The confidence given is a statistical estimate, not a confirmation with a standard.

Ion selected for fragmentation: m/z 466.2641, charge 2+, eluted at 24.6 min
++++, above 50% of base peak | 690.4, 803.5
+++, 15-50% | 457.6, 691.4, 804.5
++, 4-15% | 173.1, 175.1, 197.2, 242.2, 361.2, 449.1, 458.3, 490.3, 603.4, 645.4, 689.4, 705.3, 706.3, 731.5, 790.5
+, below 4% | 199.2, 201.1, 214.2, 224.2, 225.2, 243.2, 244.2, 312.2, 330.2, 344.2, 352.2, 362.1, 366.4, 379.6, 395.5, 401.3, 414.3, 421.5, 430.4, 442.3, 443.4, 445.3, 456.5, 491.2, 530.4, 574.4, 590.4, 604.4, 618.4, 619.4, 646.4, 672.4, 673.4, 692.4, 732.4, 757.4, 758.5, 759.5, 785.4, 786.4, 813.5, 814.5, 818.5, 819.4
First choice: KLSIEADR
Estimated probability: 99%
Monoisotopic mass: 930.5134 Da | Order not fixed by the main ion series: A6-D7
What each peak is: 690.4 y6; 803.5 y7; 691.4 y6 isotope; 804.5 y7 isotope; 457.6 precursor-H2O++; 175.1 y1; 490.3 y4; 603.4 y5; 242.2 b2; 361.2 y3; 672.4 y6-H2O; 604.4 y5 isotope; 225.2 b2-NH3; 224.2 b2-H2O; 491.2 y4 isotope; 786.4 y7-NH3; 757.4 b7; 785.4 y7-H2O; 362.1 y3 isotope

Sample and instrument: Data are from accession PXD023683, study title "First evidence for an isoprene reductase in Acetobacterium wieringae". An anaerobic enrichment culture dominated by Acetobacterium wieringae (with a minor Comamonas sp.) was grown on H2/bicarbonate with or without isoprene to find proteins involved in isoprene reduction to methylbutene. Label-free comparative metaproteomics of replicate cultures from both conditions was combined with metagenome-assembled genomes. Sample conditions: organism: enrichment culture (Acetobacterium wieringae and Comamonas sp.); material: cells; medium: H2/bicarbonate minimal medium; treatment: no isoprene; time: 10 days. For digestion, trypsin was used. Fragmentation: HCD; instrument: Orbitrap Fusion Lumos. Fragment m/z values are accurate only to about 0.5.